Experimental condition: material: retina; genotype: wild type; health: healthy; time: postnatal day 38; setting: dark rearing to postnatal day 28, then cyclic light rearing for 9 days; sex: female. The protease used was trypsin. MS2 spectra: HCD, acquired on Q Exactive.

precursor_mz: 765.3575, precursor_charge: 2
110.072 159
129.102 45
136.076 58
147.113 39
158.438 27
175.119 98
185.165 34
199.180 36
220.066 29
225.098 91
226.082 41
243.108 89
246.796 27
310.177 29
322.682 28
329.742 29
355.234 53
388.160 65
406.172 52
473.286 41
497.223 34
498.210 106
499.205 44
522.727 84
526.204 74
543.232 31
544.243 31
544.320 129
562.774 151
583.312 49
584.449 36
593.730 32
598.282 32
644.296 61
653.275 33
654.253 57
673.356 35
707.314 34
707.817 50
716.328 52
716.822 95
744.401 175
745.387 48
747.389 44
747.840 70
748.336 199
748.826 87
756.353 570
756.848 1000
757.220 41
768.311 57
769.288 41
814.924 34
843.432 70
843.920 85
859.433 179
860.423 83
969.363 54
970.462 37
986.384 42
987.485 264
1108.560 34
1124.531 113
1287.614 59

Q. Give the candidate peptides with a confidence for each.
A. {"QNYHQDAEAAINR": "99%"}

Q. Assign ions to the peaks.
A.
* 110.072 = H immonium
* 136.076 = Y immonium
* 175.119 = y1+
* 225.098 = b2-H2O+
* 226.082 = b2-NH3+
* 243.108 = b2+
* 388.160 = b3-H2O+
* 406.172 = b3+
* 473.286 = y4+
* 526.204 = b4-NH3+
* 543.232 = b4+
* 544.320 = y5+
* 562.774 = y10++
* 644.296 = y11++
* 653.275 = b5-H2O+
* 654.253 = b5-NH3+
* 673.356 = y6+
* 744.401 = y7+
* 756.353 = prec-H2O++
* 756.848 = prec-NH3++
* 768.311 = b6-H2O+
* 769.288 = b6-NH3+
* 859.433 = y8+
* 969.363 = b8-NH3+
* 970.462 = y9-NH3+
* 986.384 = b8+
* 987.485 = y9+
* 1124.531 = y10+
* 1287.614 = y11+

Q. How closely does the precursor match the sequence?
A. Calculated m/z: 765.3582; error: -0.9 ppm.